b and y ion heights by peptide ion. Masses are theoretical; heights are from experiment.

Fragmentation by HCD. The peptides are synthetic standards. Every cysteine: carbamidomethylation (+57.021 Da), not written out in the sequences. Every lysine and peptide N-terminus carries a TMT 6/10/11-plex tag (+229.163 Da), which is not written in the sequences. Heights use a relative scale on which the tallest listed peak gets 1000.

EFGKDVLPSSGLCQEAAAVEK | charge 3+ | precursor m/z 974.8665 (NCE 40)
359.213[140][b1] 376.276[440][y1] 460.784[30][b4++] 505.318[300][y2] 506.281[30][b2]
518.297[1000][b5++] 563.303[20][b3] 567.832[370][b6++] 604.387[240][y3] 624.374[410][b7++]
672.900[40][b8++] 675.424[280][y4] 716.416[50][b9++] 746.461[250][y5] 759.932[60][b10++]
788.443[170][b11++] 817.498[210][y6] 844.985[90][b12++] 920.561[50][b4] 925.000[40][b13++]
946.541[120][y7] 989.029[30][b14++] 1035.588[440][b5] 1053.551[50][b15++] 1074.599[70][y8]
1134.656[190][b6] 1234.630[60][y9] 1247.740[210][b7] 1347.714[10][y10] 1404.735[10][y11]
1688.962[10][b12]

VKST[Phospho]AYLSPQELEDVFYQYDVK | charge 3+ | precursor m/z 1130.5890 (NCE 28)
376.276[950][y1] 475.344[510][y2] 590.371[460][y3] 594.825[210][b6++] 651.367[280][b7++]
753.434[720][y4] 871.960[440][b11++] 881.493[550][y5] 928.502[200][b12++] 954.543[160][b4]
993.023[570][b13++] 1044.556[930][y6] 1050.537[560][b14++] 1100.071[1000][b15++] 1101.562[170][y16++]
1173.605[320][b16++] 1191.625[840][y7] 1301.727[220][b7] 1405.720[250][y9] 1534.763[170][y10]
1647.847[160][y11]

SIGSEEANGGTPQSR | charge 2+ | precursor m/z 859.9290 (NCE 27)
175.119[460][y1] 262.151[170][y2] 317.202[900][b1] 430.286[1000][b2] 574.340[240][b4]
588.310[110][y5] 645.331[150][y6] 702.353[460][y7] 703.382[680][b5] 816.396[270][y8]
832.425[890][b6] 887.433[960][y9] 903.462[270][b7] 1016.476[370][y10] 1017.505[390][b8]
1074.526[130][b9] 1131.548[140][b10] 1145.518[140][y11] 1232.596[730][b11] 1289.572[460][y13]
1402.656[250][y14]

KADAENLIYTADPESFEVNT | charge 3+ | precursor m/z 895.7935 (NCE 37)
120.066[10][y1] 234.108[60][y2] 333.177[10][y3] 387.250[130][b3++] 422.768[10][b4++]
487.290[80][b5++] 544.311[560][b6++] 587.428[20][b1] 600.853[1000][b7++] 657.395[710][b8++]
738.927[270][b9++] 773.492[60][b3] 789.451[70][b10++] 824.969[20][b11++] 844.529[10][b4]
882.483[390][b12++] 973.572[30][b5] 995.530[10][b14++] 1087.615[70][b6] 1200.699[100][b7]
1313.783[70][b8] 1476.846[20][b9] 1763.958[20][b12]

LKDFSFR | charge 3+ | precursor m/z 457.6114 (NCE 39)
175.119[500][y1] 322.187[50][y2] 343.254[90][b1] 350.760[70][b2++] 408.273[1000][b3++]
409.219[60][y3] 481.807[270][b4++] 514.790[130][y6++] 525.323[460][b5++] 556.288[620][y4]
671.315[60][y5]

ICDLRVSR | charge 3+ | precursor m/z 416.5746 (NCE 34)
175.119[20][y1] 259.164[10][y4++] 262.151[10][y2] 315.706[1000][y5++] 343.254[20][b1]
361.219[40][y3] 618.312[120][b3]

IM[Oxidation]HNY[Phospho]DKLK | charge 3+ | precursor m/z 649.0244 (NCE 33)
343.254[230][b1] 371.199[20][b4++] 376.276[160][y1] 423.812[1000][y3++] 481.326[50][y4++]
489.360[70][y2] 490.290[70][b2] 602.841[60][y5++] 659.862[150][y6++] 728.392[180][y7++]
741.392[40][b4] 785.399[80][b8++] 801.909[100][y8++] 1099.448[80][b6]

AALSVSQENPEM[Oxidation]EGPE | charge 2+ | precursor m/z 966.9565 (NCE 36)
148.060[50][y1] 245.113[1000][y2] 301.207[210][b1] 302.135[310][y3] 372.244[360][b2]
485.328[390][b3] 572.361[570][b4] 578.213[60][y5] 671.429[460][b5] 758.461[250][b6]
804.308[80][y7] 886.520[190][b7] 1015.562[300][b8] 1129.605[360][b9] 1355.700[30][b11]

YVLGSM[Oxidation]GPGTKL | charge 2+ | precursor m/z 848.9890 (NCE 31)
393.234[990][b1] 489.360[320][y2] 492.302[1000][b2] 590.407[90][y3] 605.386[860][b3]
647.429[50][y4] 662.407[320][b4] 744.482[370][y5] 749.440[340][b5] 783.442[410][b11++]
801.503[630][y6] 896.475[190][b6] 948.539[110][y7] 953.496[160][b7] 1035.571[110][y8]
1092.592[320][y9] 1205.676[280][y10] 1208.618[60][b10] 1304.745[200][y11]